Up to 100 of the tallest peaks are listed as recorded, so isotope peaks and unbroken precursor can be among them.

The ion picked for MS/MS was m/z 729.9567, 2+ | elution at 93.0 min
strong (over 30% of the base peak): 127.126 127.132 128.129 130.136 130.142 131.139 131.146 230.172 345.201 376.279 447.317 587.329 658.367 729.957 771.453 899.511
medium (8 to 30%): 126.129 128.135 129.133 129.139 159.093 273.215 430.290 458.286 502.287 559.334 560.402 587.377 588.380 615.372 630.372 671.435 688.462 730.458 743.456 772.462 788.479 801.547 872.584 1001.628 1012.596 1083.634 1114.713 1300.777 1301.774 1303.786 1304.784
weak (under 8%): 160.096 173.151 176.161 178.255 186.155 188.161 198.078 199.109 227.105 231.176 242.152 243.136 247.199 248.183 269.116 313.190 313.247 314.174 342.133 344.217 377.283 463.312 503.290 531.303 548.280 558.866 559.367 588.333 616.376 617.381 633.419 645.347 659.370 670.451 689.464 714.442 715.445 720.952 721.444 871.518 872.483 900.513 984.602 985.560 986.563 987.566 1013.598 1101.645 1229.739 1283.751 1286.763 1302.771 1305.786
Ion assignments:
- 729.957: p^2
- 127.132: tag reporter
- 128.129: tag reporter
- 230.172: cleaved tag
- 127.126: tag reporter
- 345.201: b1
- 658.367: b4
- 587.329: b3
- 130.136: tag reporter
- 131.139: tag reporter
- 899.511: b6
- 130.142: tag reporter
- 771.453: b5
- 376.279: y1
- 131.146: tag reporter
- 447.317: y2
- 126.129: tag reporter
- 560.402: y3
- 458.286: b2
- 1012.596: b7
- 688.462: y4
- 129.133: tag reporter
- 129.139: tag reporter
- 730.458: p^2 13C
- 872.584: y6
- 128.135: tag reporter
- 430.290: a2
- 801.547: y5
- 1001.628: y7
- 559.334: a3
- 1083.634: b8
- 1114.713: y8
- 743.456: a5
- 630.372: a4
- 772.462: b5 13C
- 671.435: y4-NH3
- 871.518: a6
- 900.513: b6 13C
- 588.333: b3 13C
- 231.176: cleaved tag 13C
- 314.174: internal IEA
- 659.370: b4 13C
- 242.152: internal LQ
- 984.602: y7-NH3
- 721.444: p-NH3^2
- 313.190: internal ALQ
- 1013.598: b7 13C
- 670.451: y4-H2O
- 243.136: internal IE
- 377.283: y1 13C
- 720.952: p-H2O^2
- 689.464: y4 13C
Best match: [+229.1629]-DIEALQLAK[+229.1629]
Assignment confidence: 99%
Mods: a TMT 6/10/11-plex tag on the N-terminus and a TMT 6/10/11-plex tag on K9 | Elemental formula: C60[13C]8H117N13[15N]2O19 | Matched intensity: 83% | Bonds covered: 8 of 8 | From protein: Ferredoxin (Dhaf_4322, B8FUQ7) | Position in protein: 494-502
Probably mixed in: [+229.1629]-NGTIVGVDWNGIPEDATK[+229.1629]PNK[+229.1629] [z=4] - b3 502.287, y3 587.377, b4 615.372, b5 714.442, b8 985.560

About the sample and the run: Taxon: Desulfitobacterium hafniense DCB-2. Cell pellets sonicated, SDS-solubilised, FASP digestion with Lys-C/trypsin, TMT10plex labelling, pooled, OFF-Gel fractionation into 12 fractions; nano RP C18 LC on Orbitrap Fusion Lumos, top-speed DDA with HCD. Sample conditions: strain: DCB-2; material: cells; extract: OFF-Gel peptide fraction; fraction: 01. enzyme=trypsin. Fragmentation was carried out by HCD, with Orbitrap Fusion Lumos as the instrument.